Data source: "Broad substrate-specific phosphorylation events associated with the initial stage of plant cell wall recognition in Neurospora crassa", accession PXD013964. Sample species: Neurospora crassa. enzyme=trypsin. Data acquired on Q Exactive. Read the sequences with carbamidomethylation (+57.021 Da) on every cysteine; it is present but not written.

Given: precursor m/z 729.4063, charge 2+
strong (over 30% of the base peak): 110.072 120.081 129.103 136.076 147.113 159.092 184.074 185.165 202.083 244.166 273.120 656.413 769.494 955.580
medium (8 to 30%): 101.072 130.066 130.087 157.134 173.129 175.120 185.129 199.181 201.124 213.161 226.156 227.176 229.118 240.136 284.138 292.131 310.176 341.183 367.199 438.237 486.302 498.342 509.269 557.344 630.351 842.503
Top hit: ACTGLWIVAPITR
P(correct): 0.90
PTMs: only the fixed ones; Precursor mass error: +8.2 ppm; Explained intensity: 20%; Backbone bonds with an ion: 6 of 12; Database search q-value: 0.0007; Source protein: Tat pathway signal sequence (NCU06980, Q7SAH0); Location: 307-319; Precursor neutral mass: 1456.798 Da; Order not fixed by the main ion series: A1-L5, P10-T12
Fragment matches: imm W 159.092; y8 955.580; y6 656.413; y7 769.494; y1 175.120; y5 557.344; y4 486.302